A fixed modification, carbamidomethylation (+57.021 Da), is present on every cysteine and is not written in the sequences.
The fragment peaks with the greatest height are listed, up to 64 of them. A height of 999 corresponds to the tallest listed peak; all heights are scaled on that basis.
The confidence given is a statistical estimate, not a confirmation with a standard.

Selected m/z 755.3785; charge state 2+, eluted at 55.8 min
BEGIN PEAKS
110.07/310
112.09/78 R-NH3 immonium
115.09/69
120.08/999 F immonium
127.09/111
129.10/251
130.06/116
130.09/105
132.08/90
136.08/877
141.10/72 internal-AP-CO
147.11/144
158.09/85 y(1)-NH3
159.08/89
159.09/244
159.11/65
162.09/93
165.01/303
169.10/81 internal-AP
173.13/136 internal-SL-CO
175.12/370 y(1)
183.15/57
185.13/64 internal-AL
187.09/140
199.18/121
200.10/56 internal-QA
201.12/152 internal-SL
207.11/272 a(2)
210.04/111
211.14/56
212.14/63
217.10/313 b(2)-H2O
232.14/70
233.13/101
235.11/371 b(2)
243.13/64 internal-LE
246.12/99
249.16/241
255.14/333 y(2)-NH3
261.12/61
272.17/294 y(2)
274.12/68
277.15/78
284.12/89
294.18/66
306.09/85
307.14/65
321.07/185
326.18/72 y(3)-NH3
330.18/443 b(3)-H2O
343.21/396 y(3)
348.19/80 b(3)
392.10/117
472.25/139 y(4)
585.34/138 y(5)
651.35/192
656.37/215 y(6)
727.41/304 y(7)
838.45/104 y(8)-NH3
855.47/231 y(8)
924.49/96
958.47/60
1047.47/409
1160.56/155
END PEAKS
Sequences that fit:
1. FSLFCQAALEAPR | 0.99
Modified residues: only the fixed ones | Elemental formula: C68H104N18O19S | Mass error: -1.4 ppm | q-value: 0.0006 | Residues whose order the peaks leave open: F1-S2, F4-C5

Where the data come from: Peptides were generated by digestion with trypsin. Method used for fragmentation: HCD.